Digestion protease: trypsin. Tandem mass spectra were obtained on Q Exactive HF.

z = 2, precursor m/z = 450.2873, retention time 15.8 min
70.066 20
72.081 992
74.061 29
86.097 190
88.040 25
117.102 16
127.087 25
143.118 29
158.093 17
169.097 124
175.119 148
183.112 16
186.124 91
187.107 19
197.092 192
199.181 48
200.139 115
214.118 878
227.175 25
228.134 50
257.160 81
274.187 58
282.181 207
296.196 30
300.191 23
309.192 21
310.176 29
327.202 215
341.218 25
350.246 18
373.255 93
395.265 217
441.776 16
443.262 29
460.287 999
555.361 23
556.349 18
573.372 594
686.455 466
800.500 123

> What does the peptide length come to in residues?
Number of residues: 8.

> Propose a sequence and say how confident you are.
1. VNLLSVVR | 99%

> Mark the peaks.
72.081,immonium V
86.097,immonium L/I
158.093,y1-NH3
169.097,internal-SV-H2O
175.119,y1
186.124,a2
187.107,internal-SV
197.092,b2-NH3
199.181,internal-LL-CO
200.139,internal-NL-CO
214.118,b2
227.175,internal-LL
228.134,internal-NL
257.160,y2-NH3
274.187,y2
282.181,internal-LSV-H2O
300.191,internal-LSV
309.192,b3-H2O
310.176,b3-NH3
327.202,b3
341.218,internal-NLL
373.255,y3
441.776,p-NH3²⁺
443.262,y4-NH3
460.287,y4
555.361,y5-H2O
556.349,y5-NH3
573.372,y5
686.455,y6
800.500,y7

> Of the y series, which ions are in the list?
y1, y2, y3, y4, y5, y6 and y7.

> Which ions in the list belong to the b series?
b2 and b3.

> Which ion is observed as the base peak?
The ion at m/z 460.287 is y4, corresponding to the last 4 residues (SVVR), charge 1+.